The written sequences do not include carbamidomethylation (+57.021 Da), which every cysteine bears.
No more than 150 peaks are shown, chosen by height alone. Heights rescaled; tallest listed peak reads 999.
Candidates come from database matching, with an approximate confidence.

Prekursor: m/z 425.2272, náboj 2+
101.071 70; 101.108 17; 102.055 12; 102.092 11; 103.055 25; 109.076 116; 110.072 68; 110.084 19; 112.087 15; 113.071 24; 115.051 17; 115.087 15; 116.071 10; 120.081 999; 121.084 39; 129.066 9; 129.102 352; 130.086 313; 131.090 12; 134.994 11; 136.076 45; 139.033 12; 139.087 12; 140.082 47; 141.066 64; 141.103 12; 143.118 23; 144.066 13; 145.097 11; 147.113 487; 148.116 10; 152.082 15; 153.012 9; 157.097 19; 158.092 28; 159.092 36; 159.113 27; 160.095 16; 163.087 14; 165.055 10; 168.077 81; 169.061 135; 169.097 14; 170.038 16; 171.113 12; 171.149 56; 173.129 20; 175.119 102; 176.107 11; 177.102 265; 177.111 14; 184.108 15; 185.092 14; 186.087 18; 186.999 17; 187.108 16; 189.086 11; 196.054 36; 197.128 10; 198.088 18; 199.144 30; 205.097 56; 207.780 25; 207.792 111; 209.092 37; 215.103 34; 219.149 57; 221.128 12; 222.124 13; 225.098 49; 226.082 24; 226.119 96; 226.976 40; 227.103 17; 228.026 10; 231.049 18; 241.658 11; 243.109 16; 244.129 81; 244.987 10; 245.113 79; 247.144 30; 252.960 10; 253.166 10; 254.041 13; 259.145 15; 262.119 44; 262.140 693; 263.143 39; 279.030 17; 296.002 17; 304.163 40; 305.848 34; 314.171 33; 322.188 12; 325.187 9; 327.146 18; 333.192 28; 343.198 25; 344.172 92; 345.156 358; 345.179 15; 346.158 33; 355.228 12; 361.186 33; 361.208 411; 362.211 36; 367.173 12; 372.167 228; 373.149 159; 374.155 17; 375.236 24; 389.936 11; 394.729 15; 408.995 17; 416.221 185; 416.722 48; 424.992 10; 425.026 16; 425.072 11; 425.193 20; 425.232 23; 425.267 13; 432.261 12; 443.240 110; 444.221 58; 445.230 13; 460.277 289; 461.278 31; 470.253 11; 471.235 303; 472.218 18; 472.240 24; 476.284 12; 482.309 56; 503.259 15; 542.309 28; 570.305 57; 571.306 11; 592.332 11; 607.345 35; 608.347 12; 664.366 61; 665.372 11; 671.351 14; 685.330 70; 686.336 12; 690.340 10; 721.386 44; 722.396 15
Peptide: QGGFVVDK
ID confidence: 99%
Calculated mass: 848.4392 Da
Intensity explained: 71%
Cleavages seen: 7 of 7
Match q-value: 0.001
From protein: Calcium-activated chloride channel regulator 1 (CLCA1, A8K7I4)
Residues: 539-546
Taxon: Homo sapiens
Residues the ladder does not order: none
Peak identities:
- y1, 147.113
- y2, 262.140
- y3, 361.208
- y4, 460.277
- y5, 607.345
- y6, 664.366
- y7, 721.386
- b2, 186.087
- b3, 243.109
- y1-H2O, 129.102
- y1-NH3, 130.086
- y2-H2O, 244.129
- y2-NH3, 245.113
- y3-H2O, 343.198
- b2-H2O, 168.077
- b2-NH3, 169.061
- b3-H2O, 225.098
- b3-NH3, 226.082
- b4-H2O, 372.167
- b4-NH3, 373.149
- b5-H2O, 471.235
- b5-NH3, 472.218
- b6-H2O, 570.305
- b7-H2O, 685.330
- a1, 101.071
- a2, 158.092
- parent-H2O++, 416.221
- internal GG, 115.051
- internal VV-CO, 171.149
- internal GF-CO, 177.102
- internal VD-CO, 187.108
- internal VV, 199.144
- internal GF, 205.097
- internal VD, 215.103
- internal FV-CO, 219.149
- internal FV, 247.144
- internal GGF, 262.119
- internal GFV, 304.163
- internal VVD, 314.171
- internal GGFV, 361.186
- imm K, 101.108
- imm F, 120.081
- imm F iso1, 121.084
- y1-NH3 iso1, 131.090
- y1 iso1, 148.116
- y2 iso1, 263.143
- y3 iso1, 362.211
- b4-NH3 iso1, 374.155
- parent-H2O++ iso1, 416.722
- y4 iso1, 461.278
- b5-H2O iso1, 472.240
- b6-H2O iso1, 571.306
- y5 iso1, 608.347
- y6 iso1, 665.372
- b7-H2O iso1, 686.336
- y7 iso1, 722.396

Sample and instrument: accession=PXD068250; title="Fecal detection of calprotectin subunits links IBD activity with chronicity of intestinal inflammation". The biological source of the sample is Homo sapiens. Proteins were cut into peptides with trypsin. The fragmentation method was HCD, and the measurements were made on Orbitrap Eclipse.